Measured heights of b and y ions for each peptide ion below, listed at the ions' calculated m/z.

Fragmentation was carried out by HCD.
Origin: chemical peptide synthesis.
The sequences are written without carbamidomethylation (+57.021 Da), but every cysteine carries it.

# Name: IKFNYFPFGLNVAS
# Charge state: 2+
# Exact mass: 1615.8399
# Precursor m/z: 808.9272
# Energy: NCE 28
Product m/z	RA	label
106.050	14	y1
177.087	24	y2
242.186	32	b2
276.155	6	y3
389.255	7	b3
390.198	9	y4
503.298	11	b4
529.279	62	b8++
557.790	16	b9++
560.304	7	y6
614.332	14	b10++
666.361	38	b5
671.353	47	b11++
720.887	53	b12++
804.425	87	y8
813.429	100	b6
910.482	8	b7
951.493	22	y9
1057.551	28	b8
1114.572	30	b9
1227.656	44	b10
1341.699	47	b11
1440.767	7	b12
//

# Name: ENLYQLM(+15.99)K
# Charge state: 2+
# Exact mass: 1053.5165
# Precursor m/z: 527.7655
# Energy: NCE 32
Product m/z	RA	label
147.113	30	y1
244.093	71	b2
294.148	100	y2
349.681	6	y5++
357.177	12	b3
406.223	7	y6++
407.232	70	y3
520.240	1	b4
535.291	64	y4
698.354	87	y5
811.438	27	y6
925.481	4	y7
//

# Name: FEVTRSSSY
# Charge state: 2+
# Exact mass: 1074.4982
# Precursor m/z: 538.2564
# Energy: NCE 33
Product m/z	RA	label
182.081	21	y1
269.113	7	y2
277.118	35	b2
599.278	5	y5
633.336	3	b5
700.326	38	y6
720.367	1	b6
799.394	100	y7
807.400	4	b7
894.432	7	b8
928.437	27	y8
//